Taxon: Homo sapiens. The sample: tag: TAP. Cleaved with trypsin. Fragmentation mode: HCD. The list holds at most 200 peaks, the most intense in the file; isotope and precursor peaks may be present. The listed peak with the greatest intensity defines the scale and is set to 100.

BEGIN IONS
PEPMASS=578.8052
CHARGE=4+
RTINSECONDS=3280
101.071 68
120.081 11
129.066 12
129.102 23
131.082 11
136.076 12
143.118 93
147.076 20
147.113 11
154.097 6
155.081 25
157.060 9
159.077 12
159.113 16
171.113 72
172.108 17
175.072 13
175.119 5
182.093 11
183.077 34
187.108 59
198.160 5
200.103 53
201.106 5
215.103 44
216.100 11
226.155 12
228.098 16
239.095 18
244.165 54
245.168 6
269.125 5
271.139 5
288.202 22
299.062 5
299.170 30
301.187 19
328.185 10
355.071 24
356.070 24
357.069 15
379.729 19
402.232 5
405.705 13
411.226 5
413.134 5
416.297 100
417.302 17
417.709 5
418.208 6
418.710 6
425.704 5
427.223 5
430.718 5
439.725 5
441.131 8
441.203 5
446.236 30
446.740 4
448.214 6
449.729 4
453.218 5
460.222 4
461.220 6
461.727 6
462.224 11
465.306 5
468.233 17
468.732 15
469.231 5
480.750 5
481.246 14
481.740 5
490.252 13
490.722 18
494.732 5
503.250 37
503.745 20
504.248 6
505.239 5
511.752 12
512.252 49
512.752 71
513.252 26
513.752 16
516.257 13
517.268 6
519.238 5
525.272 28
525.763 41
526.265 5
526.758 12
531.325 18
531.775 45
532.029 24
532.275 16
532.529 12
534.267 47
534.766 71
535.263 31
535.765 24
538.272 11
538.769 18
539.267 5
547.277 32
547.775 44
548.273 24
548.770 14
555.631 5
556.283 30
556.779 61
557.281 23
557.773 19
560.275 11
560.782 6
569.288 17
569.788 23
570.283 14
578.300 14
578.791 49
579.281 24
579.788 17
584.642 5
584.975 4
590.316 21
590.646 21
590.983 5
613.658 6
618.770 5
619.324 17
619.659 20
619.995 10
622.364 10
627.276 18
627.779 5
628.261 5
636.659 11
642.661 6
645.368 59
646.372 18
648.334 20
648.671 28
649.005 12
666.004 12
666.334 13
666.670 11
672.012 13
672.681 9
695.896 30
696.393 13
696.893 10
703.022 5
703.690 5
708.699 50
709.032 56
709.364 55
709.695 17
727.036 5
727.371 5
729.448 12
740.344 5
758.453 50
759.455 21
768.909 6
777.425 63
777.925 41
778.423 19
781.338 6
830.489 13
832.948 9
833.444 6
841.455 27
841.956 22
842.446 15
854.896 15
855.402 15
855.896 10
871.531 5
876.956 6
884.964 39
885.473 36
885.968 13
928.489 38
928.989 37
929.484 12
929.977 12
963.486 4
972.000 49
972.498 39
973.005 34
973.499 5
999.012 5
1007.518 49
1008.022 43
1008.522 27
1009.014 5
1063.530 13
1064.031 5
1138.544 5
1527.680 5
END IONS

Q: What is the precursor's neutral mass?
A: Using (m/z − 1.00728) × 4, the mass is 2311.192 Da.

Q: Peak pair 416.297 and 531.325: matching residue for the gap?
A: The gap comes to 115.028. The residue that fits is aspartate (D), residue mass 115.027.

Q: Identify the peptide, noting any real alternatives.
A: {"VAQASSSQYFRESILNDIRK": "very strong"}

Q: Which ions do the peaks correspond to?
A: 147.113 y1, 416.297 y3, 531.325 y4, 645.368 y5, 758.453 y6, 379.729 y6(2+), 871.531 y7, 622.364 y10(2+), 695.896 y11(2+), 777.425 y12(2+), 841.455 y13(2+), 884.964 y14(2+), 590.316 y14(3+), 928.489 y15(2+), 619.324 y15(3+), 972.000 y16(2+), 648.334 y16(3+), 1007.518 y17(2+), 672.012 y17(3+), 171.113 b2, 299.170 b3, 129.102 y1-18, 768.909 y12-17(2+), 832.948 y13-17(2+), 963.486 y16-17(2+), 999.012 y17-17(2+), 143.118 a2, 271.139 int. AQA, 101.071 imm. Q, 120.081 imm. F, 136.076 imm. Y, 417.302 y3 isotope, 590.646 y14(3+) isotope, 590.983 y14(3+) 2nd isotope, 619.659 y15(3+) isotope, 619.995 y15(3+) 2nd isotope, 646.372 y5 isotope, 648.671 y16(3+) isotope, 649.005 y16(3+) 2nd isotope, 696.393 y11(2+) isotope, 696.893 y11(2+) 2nd isotope, 759.455 y6 isotope, 777.925 y12(2+) isotope, 778.423 y12(2+) 2nd isotope, 833.444 y13-17(2+) isotope, 841.956 y13(2+) isotope, 885.473 y14(2+) isotope, 885.968 y14(2+) 2nd isotope, 928.989 y15(2+) isotope, 929.484 y15(2+) 2nd isotope, 972.498 y16(2+) isotope, 973.005 y16(2+) 2nd isotope, 973.499 y16(2+) 3rd isotope, 1008.022 y17(2+) isotope, 1008.522 y17(2+) 2nd isotope, 1009.014 y17(2+) 3rd isotope

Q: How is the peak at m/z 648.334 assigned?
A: m/z 648.334 = y16(3+); the last 16 residues (SSSQYFRESILNDIRK), charge 3+.

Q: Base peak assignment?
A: m/z 416.297, ion y3, the last 3 residues (IRK), charge 1+.